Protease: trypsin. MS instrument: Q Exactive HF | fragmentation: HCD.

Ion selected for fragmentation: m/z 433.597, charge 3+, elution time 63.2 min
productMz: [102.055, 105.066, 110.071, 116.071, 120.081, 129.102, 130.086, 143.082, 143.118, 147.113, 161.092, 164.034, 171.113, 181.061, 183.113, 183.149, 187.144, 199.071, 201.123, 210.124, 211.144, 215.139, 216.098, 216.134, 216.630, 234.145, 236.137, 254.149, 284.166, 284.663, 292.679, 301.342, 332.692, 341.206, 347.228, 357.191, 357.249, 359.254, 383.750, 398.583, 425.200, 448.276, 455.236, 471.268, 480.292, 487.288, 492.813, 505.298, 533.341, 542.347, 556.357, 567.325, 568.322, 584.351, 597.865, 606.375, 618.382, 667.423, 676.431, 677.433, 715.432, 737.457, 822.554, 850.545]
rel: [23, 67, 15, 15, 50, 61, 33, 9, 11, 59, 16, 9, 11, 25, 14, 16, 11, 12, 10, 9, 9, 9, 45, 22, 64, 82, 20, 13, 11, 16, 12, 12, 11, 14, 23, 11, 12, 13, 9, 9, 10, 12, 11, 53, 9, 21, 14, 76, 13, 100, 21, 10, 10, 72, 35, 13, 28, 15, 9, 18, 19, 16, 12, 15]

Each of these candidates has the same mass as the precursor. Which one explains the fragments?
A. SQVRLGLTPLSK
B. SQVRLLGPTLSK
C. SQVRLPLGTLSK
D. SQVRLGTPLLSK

C = SQVRLPLGTLSK. b and y ions matched: 12 for A, 13 for B, 16 for C and 12 for D.

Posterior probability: 0.99
Assigned peaks: 129.102 y1-H2O, 130.086 y1-NH3, 143.118 internal LG-CO, 147.113 y1, 171.113 internal LG, 183.113 internal LS-H2O, 183.149 internal LP-CO, 187.144 internal TL-CO, 199.071 b2-NH3, 201.123 internal LS, 211.144 internal LP, 215.139 internal TL, 216.098 b2, 216.134 y2-H2O, 234.145 y2, 236.137 b4++, 284.166 b5-NH3++, 292.679 b5++, 332.692 b6-NH3++, 341.206 b6++, 347.228 y3, 448.276 y4, 471.268 b4, 487.288 y5-H2O, 492.813 y9++, 505.298 y5, 533.341 y10-H2O++, 542.347 y10++, 556.357 a5, 567.325 b5-NH3, 568.322 b11-NH3++, 584.351 b5, 597.865 y11-NH3++, 606.375 y11++, 618.382 y6, 715.432 y7